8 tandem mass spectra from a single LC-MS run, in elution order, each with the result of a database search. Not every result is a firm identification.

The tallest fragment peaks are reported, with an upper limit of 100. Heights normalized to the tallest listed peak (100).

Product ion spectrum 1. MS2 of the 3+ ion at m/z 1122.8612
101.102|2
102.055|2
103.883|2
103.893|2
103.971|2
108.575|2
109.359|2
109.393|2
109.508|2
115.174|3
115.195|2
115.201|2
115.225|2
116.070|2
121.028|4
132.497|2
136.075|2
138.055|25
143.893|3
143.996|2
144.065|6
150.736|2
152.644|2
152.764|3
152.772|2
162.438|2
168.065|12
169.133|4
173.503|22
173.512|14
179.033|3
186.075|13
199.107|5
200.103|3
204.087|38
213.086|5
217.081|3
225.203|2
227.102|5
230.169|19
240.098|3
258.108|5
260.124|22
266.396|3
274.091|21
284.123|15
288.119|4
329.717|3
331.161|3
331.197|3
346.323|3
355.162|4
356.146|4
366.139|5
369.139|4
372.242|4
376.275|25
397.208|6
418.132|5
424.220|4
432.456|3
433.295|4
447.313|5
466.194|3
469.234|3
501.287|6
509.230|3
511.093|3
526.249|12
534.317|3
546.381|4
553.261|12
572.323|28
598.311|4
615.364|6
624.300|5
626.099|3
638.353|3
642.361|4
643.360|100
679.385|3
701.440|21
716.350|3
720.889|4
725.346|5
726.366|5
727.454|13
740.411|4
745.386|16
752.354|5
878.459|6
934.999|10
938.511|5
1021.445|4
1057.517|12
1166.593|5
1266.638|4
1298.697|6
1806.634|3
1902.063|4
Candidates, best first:
1. [+229.1629]-AAEAAPPTQEAQGETEPTEQAPDALEQAADT: tentative, 60%
2. other: tentative, 40%
Measured neutral mass: 3365.562 Da
Fragment matches:
- 372.242: b2
- 501.287: b3
- 572.323: b4
- 643.360: b5
- 740.411: b6
- 938.511: b8
- 1266.638: b11
- 102.055: y1-H2O
- 217.081: y2-H2O
- 288.119: y3-H2O
- 615.364: a5
- 258.108: int. AAD
- 284.123: int. APD
- 355.162: int. APDA
- 397.208: int. PDAL
- 424.220: int. PPTQ
- 526.249: int. PDALE
- 553.261: int. PPTQE
- 624.300: int. PPTQEA
- 230.169: whole tag

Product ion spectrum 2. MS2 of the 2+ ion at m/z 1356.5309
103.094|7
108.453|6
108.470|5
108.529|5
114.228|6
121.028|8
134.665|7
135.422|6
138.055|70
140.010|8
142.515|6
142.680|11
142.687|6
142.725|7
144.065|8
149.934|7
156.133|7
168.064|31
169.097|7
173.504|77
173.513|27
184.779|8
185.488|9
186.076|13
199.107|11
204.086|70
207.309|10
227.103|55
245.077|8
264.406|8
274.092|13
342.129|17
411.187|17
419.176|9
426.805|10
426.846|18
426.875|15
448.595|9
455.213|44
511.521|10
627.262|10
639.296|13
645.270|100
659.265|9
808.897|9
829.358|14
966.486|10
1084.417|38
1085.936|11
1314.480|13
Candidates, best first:
1. DEEERYFDEEEPEDAPSPELDGD: leaning, 80%
2. other: doubtful, 20%
Measured neutral mass: 2711.047 Da
Fragment matches:
- 419.176: y4
- 645.270: y6
- 829.358: y8
- 245.077: b2
- 659.265: b5
- 1084.417: b8
- 627.262: y6-H2O
- 342.129: int. PED
- 411.187: int. PSPE
- 455.213: int. PELD
- 639.296: int. PSPELD

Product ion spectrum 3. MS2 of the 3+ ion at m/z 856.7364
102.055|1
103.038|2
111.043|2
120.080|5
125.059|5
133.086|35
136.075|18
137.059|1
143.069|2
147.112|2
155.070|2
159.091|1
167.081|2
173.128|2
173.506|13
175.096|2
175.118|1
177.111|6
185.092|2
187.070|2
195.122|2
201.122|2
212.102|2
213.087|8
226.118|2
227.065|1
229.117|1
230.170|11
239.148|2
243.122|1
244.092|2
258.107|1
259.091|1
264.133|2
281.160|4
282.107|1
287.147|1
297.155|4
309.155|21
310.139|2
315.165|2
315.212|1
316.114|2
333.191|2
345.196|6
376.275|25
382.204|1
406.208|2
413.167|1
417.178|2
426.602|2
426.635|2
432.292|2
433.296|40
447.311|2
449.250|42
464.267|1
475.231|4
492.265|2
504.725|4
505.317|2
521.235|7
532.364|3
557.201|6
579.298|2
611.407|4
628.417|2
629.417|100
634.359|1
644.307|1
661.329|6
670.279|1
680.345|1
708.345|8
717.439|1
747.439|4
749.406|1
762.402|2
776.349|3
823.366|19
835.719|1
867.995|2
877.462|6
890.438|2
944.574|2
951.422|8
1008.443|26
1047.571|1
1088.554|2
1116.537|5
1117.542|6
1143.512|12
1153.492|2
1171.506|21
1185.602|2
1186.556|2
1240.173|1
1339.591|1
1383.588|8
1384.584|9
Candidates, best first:
1. [+229.1629]-DFSEDQGYPDPPNPC[+47.9847]PVGK[+229.1629]: fairly confident, 90%
Protein: Neuroendocrine protein 7B2 (SCG5, P05408) | Measured neutral mass: 2567.187 Da
Fragment matches:
- 376.275: y1
- 433.296: y2
- 532.364: y3
- 629.417: y4
- 315.212: y4 2+
- 877.462: y6
- 1088.554: y8
- 1185.602: y9
- 345.196: b1
- 492.265: b2
- 579.298: b3
- 708.345: b4
- 823.366: b5
- 951.422: b6
- 1008.443: b7
- 1171.506: b8
- 1383.588: b10
- 611.407: y4-H2O
- 1153.492: b8-H2O
- 464.267: a2
- 680.345: a4
- 1143.512: a8
- 185.092: int. PD-CO
- 212.102: int. PN
- 213.087: int. PD
- 244.092: int. DQ
- 309.155: int. PPN
- 310.139: int. PDP
- 406.208: int. PPNP
- 521.235: int. PDPPN
- 557.201: int. PPNPC[+47.9847]
- 102.055: immonium E
- 120.080: immonium F
- 136.075: immonium Y
- 230.170: whole tag
- 1384.584: b10 M+1

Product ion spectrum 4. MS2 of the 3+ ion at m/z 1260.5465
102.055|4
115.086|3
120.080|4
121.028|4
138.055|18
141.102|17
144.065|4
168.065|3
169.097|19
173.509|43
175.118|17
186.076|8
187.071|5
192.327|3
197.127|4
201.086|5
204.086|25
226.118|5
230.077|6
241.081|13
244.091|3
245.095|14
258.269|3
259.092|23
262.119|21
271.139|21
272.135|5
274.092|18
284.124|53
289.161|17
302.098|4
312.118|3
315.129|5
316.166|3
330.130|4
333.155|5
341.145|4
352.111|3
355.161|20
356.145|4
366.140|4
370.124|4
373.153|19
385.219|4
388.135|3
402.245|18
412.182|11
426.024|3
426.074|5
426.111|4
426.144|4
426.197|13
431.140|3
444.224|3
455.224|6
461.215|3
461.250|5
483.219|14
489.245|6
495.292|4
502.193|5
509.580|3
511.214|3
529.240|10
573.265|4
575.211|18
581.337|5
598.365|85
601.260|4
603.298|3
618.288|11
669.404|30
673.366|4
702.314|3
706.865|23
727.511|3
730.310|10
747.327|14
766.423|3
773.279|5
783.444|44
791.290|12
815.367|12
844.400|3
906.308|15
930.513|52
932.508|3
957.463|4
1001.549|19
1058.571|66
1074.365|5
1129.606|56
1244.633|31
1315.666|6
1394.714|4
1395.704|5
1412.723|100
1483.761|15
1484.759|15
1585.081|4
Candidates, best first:
1. GVNFAEEPM[+15.9949]QSDSEDGEEEEAAPADAGAFNAPVINR: fairly confident, 85%
2. GVNFAEEP[+15.9949]MQSDSEDGEEEEAAPADAGAFNAPVINR: doubtful, 15%
The site of the modification is ambiguous.
Protein: cAMP-dependent protein kinase type II-beta regulatory subunit (PRKAR2B, P31323) | Measured neutral mass: 3778.618 Da
Fragment matches (first sequence):
- 175.118: y1
- 289.161: y2
- 402.245: y3
- 598.365: y5
- 669.404: y6
- 783.444: y7
- 930.513: y8
- 1001.549: y9
- 1058.571: y10
- 1129.606: y11
- 1244.633: y12
- 1315.666: y13
- 1412.723: y14
- 706.865: y14 2+
- 1483.761: y15
- 271.139: b3
- 489.245: b5
- 618.288: b6
- 747.327: b7
- 272.135: y2-NH3
- 385.219: y3-NH3
- 581.337: y5-NH3
- 766.423: y7-NH3
- 1394.714: y14-H2O
- 1395.704: y14-NH3
- 601.260: b6-NH3
- 461.250: a5
- 141.102: int. AP-CO
- 169.097: int. AP
- 187.071: int. GE
- 197.127: int. PV
- 201.086: int. AE
- 241.081: int. EE-H2O
- 244.091: int. DAG
- 245.095: int. PM[+15.9949]
- 259.092: int. EE
- 262.119: int. NF
- 284.124: int. PAD
- 302.098: int. EDG
- 312.118: int. AEE-H2O
- 315.129: int. ADAG
- 330.130: int. AEE
- 333.155: int. NFA
- 355.161: int. APAD
- 356.145: int. EEP
- 370.124: int. EEE-H2O
- 373.153: int. PM[+15.9949]Q
- 388.135: int. EEE
- 412.182: int. PADAG
- 431.140: int. EDGE
- 483.219: int. PADAGA
- 502.193: int. EPM[+15.9949]Q
- 575.211: int. PM[+15.9949]QSD
- 102.055: immonium E
- 120.080: immonium F
- 1484.759: y15 M+1

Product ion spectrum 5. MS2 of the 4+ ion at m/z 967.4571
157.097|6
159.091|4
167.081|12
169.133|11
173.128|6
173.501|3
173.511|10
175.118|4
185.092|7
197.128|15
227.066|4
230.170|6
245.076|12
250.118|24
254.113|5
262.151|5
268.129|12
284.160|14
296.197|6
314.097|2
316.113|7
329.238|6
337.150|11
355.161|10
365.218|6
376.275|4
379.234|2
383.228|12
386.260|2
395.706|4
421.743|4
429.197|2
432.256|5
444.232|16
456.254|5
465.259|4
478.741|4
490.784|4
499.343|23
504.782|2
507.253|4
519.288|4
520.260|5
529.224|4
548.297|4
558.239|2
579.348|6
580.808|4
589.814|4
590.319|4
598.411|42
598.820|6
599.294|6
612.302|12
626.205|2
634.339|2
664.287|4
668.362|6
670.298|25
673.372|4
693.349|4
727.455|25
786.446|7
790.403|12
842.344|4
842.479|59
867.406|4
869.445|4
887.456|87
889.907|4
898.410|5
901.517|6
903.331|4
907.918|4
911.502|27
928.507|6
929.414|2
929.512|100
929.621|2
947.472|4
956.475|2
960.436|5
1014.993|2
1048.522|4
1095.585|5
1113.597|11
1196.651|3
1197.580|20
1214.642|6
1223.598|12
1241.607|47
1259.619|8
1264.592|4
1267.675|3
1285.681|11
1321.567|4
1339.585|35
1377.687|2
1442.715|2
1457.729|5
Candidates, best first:
1. [+229.1629]-VGLVEDSPSTAGDGDDSPVVSLTVPSTS[+79.9663]PPSSSGLSR with an M+1 precursor: fairly confident, 90%
Protein: Phosphofurin acidic cluster sorting protein 1 (PACS1, Q6VY07) | Measured neutral mass: 3865.799 Da (M+1 peak)
Fragment matches:
- 175.118: y1
- 262.151: y2
- 432.256: y4
- 519.288: y5
- 693.349: y7
- 790.403: y8
- 395.706: y8 2+
- 887.456: y9
- 444.232: y9 2+
- 1339.585: y13
- 670.298: y13 2+
- 329.238: b1
- 386.260: b2
- 499.343: b3
- 598.411: b4
- 727.455: b5
- 842.479: b6
- 929.512: b7
- 1113.597: b9
- 1214.642: b10
- 1285.681: b11
- 1457.729: b13
- 869.445: y9-H2O
- 956.475: y10-H3PO4
- 478.741: y10-H3PO4 2+
- 1241.607: y13-H3PO4
- 1321.567: y13-H2O
- 911.502: b7-H2O
- 1095.585: b9-H2O
- 1267.675: b11-H2O
- 901.517: a7
- 157.097: int. SP-CO
- 167.081: int. SP-H2O
- 169.133: int. PV-CO
- 185.092: int. SP
- 197.128: int. PV
- 227.066: int. ED-H2O
- 245.076: int. ED
- 284.160: int. SPV
- 296.197: int. PVV
- 383.228: int. SPVV
- 529.224: int. PSTAGD
- 230.170: whole tag

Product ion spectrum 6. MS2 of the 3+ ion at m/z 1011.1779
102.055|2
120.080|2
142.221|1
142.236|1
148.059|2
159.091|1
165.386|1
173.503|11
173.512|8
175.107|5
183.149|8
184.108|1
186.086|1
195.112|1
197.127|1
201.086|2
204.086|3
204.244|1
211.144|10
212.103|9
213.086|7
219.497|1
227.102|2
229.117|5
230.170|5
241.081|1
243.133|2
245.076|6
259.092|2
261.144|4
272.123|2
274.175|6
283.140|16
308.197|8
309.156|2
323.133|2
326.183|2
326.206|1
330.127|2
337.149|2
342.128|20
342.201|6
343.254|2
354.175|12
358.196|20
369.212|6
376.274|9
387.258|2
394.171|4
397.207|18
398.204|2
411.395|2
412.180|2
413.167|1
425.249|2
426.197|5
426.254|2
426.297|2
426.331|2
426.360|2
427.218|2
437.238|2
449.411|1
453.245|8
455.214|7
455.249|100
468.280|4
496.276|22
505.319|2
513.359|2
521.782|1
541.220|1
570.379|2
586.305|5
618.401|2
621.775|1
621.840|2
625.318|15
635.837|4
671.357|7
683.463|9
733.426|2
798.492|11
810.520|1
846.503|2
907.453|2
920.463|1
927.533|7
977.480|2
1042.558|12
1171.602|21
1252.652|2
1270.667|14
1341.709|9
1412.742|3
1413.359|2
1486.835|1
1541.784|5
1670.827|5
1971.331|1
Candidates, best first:
1. [+229.1629]-LGLGIDEDEVAAEEPNAAVPDEIPPLE: confident, 99%
Protein: Heat shock protein HSP 90-beta (HSP90AB1, P08238) | Measured neutral mass: 3030.512 Da | Peptide ends: one end was not made by the enzyme
Fragment matches:
- 148.059: y1
- 261.144: y2
- 358.196: y3
- 455.249: y4
- 343.254: b1
- 513.359: b3
- 570.379: b4
- 683.463: b5
- 798.492: b6
- 927.533: b7
- 1042.558: b8
- 1171.602: b9
- 1270.667: b10
- 1341.709: b11
- 1412.742: b12
- 1541.784: b13
- 1670.827: b14
- 243.133: y2-H2O
- 437.238: y4-H2O
- 1252.652: b10-H2O
- 183.149: int. IP-CO
- 184.108: int. PN-CO
- 186.086: int. NA
- 195.112: int. PP
- 197.127: int. VP
- 201.086: int. AE
- 211.144: int. IP
- 212.103: int. PN
- 213.086: int. PD
- 227.102: int. EP
- 229.117: int. ID
- 241.081: int. EE-H2O
- 245.076: int. DE
- 259.092: int. EE
- 272.123: int. AAE
- 283.140: int. PNA
- 308.197: int. IPP
- 330.127: int. AEE
- 342.128: int. PDE
- 354.175: int. PNAA
- 412.180: int. EPNA
- 453.245: int. PNAAV
- 455.214: int. PDEI
- 102.055: immonium E
- 230.170: whole tag

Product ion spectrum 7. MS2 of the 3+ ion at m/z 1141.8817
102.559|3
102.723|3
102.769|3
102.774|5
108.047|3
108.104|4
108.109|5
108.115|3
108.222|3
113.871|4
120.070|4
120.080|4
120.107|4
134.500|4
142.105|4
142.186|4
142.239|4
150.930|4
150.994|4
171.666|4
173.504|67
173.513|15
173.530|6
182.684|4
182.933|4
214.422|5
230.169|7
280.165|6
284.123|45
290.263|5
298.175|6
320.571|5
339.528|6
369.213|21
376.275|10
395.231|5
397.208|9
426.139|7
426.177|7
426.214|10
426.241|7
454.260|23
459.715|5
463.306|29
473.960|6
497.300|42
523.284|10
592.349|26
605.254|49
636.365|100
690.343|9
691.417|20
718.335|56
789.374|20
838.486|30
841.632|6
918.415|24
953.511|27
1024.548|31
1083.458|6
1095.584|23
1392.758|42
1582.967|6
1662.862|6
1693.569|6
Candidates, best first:
1. [+229.1629]-SHC[+47.9847]IAEVENDEMPADLPSLAADFVESK[+229.1629]: fairly confident, 90%
Protein: Albumin (ALB, P02768) | Measured neutral mass: 3422.623 Da
Fragment matches:
- 376.275: y1
- 463.306: y2
- 592.349: y3
- 691.417: y4
- 838.486: y5
- 953.511: y6
- 1024.548: y7
- 1095.584: y8
- 1392.758: y11
- 454.260: b2
- 605.254: b3
- 718.335: b4
- 789.374: b5
- 918.415: b6
- 459.715: b6 2+
- 690.343: a4
- 280.165: int. LPS-H2O
- 284.123: int. PAD
- 298.175: int. LPS
- 369.213: int. PSLA
- 397.208: int. PADL
- 120.080: immonium F
- 230.169: whole tag

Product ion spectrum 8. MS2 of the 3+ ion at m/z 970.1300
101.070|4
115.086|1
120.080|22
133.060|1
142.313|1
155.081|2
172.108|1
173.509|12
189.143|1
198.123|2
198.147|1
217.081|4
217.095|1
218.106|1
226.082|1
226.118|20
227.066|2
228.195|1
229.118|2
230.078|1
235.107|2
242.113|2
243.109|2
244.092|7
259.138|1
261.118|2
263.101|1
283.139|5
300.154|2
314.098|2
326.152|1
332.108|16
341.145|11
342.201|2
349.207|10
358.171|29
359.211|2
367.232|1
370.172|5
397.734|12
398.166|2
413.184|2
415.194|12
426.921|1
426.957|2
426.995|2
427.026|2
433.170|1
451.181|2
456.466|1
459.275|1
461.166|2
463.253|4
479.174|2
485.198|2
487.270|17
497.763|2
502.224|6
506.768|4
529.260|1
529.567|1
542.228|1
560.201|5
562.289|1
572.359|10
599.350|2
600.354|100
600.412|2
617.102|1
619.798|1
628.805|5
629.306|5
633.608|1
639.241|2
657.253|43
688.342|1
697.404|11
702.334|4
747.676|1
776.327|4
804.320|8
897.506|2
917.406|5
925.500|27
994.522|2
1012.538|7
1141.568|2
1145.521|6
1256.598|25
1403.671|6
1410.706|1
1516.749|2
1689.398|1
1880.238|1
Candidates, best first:
1. [+229.1629]-EQLPPMSEDFLLDALSEDFSGPQN: confident, 99%
Protein: Calpastatin (CAST, P20810) | Measured neutral mass: 2907.368 Da | Peptide ends: one end was not made by the enzyme
Fragment matches:
- 133.060: y1
- 261.118: y2
- 358.171: y3
- 415.194: y4
- 502.224: y5
- 359.211: b1
- 487.270: b2
- 600.354: b3
- 697.404: b4
- 925.500: b6
- 1012.538: b7
- 1141.568: b8
- 1256.598: b9
- 1403.671: b10
- 1516.749: b11
- 243.109: y2-H2O
- 244.092: y2-NH3
- 341.145: y3-NH3
- 398.166: y4-NH3
- 485.198: y5-NH3
- 994.522: b7-H2O
- 459.275: a2
- 572.359: a3
- 897.506: a6
- 155.081: int. GP
- 198.123: int. PQ-CO
- 217.081: int. SE
- 217.095: int. FS-H2O
- 226.118: int. PQ
- 229.118: int. LD
- 235.107: int. FS
- 242.113: int. SGP
- 263.101: int. DF
- 283.139: int. GPQ
- 300.154: int. LDA
- 314.098: int. SED-H2O
- 326.152: int. PPM
- 332.108: int. SED
- 342.201: int. LLD
- 370.172: int. SGPQ
- 413.184: int. PPMS
- 479.174: int. SEDF
- 542.228: int. PPMSE
- 560.201: int. PMSED
- 657.253: int. PPMSED
- 101.070: immonium Q
- 120.080: immonium F

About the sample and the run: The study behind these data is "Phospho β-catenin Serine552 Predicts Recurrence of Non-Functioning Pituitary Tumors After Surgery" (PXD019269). The biological source of the sample is Homo sapiens. Conditions of this sample: material: pituitary tumour tissue; clinical group: non-functioning pituitary tumour; extract: TiO2 phosphopeptide enrichment; tmt channels: non-invasive/non-recurrent (126), invasive (127, 129), recurrent (130); fraction: bRPLC fraction 12. Protein cleavage by trypsin. The peptide ions were fragmented by HCD; the mass spectrometer was LTQ Orbitrap.